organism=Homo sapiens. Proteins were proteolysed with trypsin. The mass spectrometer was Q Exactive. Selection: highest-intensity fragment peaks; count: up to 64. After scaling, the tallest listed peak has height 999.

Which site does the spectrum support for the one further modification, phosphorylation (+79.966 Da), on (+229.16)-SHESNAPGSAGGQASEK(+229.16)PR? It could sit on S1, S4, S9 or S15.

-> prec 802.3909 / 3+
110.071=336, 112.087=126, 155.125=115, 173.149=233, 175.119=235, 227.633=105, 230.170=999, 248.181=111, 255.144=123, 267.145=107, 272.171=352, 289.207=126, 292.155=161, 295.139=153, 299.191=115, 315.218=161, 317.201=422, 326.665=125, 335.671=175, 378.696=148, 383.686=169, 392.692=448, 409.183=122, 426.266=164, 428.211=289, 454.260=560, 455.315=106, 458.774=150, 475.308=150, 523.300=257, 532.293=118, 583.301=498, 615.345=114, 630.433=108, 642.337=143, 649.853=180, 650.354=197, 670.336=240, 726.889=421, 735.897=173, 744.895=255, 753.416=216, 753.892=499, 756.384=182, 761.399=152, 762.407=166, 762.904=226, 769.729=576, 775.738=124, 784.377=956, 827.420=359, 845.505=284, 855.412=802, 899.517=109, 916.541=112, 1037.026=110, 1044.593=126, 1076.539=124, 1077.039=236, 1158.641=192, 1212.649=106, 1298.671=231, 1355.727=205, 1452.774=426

b5++ at 392.692, b5 at 784.377 and b6 at 855.412 can be explained by S9 but not by S4. y6++ at 458.774, y5 at 845.505 and y9 at 1158.641 will fit S9 but will not fit S15. Ion evidence (b2 at 454.260, b5 at 784.377 and b6 at 855.412) fits S9, not S1. Localized to S9: (+229.16)-SHESNAPGS(+79.97)AGGQASEK(+229.16)PR.

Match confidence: firm, 99%
Peak identities:
y1: 175.119
y2: 272.171
y3++: 315.218
y5: 845.505
y6: 916.541
y6++: 458.774
y7: 1044.593
y9: 1158.641
y10++: 615.345
b1: 317.201
b2: 454.260
b2++: 227.633
b3: 583.301
b3++: 292.155
b4: 670.336
b4++: 335.671
b5: 784.377
b5++: 392.692
b6: 855.412
b6++: 428.211
y2-NH3: 255.144
y6-NH3: 899.517
y10-NH3: 1212.649
y11-H3PO4++: 649.853
y12-H3PO4: 1355.727
y13-H3PO4: 1452.774
y13-H3PO4++: 726.889
y14-H3PO4++: 762.407
b4-H2O++: 326.665
b5-H2O++: 383.686
a1: 289.207
a2: 426.266
a4: 642.337
a5: 756.384
a6: 827.420
prec-H3PO4+++: 769.729
int. K(+229.16)P: 455.315
imm H: 110.071
imm R-NH3: 112.087
whole tag: 230.170
y11-H3PO4++ isotope: 650.354
y14-H3PO4++ isotope: 762.904